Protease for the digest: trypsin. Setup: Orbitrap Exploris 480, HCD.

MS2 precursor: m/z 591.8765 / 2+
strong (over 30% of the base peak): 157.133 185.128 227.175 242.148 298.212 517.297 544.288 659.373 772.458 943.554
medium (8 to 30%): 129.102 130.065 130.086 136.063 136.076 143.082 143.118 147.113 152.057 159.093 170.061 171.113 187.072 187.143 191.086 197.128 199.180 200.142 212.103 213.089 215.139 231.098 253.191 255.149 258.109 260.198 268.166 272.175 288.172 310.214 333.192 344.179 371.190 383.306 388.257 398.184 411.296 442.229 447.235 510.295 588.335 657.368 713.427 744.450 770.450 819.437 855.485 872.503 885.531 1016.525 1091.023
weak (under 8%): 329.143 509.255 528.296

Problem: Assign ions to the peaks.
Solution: 147.113: y1, 260.198: y2, 388.257: y4, 517.297: y5, 588.335: y6, 659.373: y7, 772.458: y8, 885.531: y9, 185.128: b2, 298.212: b3, 411.296: b4, 129.102: y1-H2O, 130.086: y1-NH3, 157.133: a2, 242.148: GAI internal, 258.109: AQ[Deamidated]G internal, 329.143: AAQ[Deamidated]G internal, 371.190: Q[Deamidated]GAI internal

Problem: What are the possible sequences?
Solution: ALLLLAAQ[Deamidated]GAIK (confidence 99%)

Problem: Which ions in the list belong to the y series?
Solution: y1, y2, y4, y5, y6, y7, y8 and y9.

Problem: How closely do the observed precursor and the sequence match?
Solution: The error is +0.1 ppm, given a calculated m/z of 591.8765.

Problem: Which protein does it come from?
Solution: Lipoprotein (metQ, Q1LDX5), residues 143 to 154.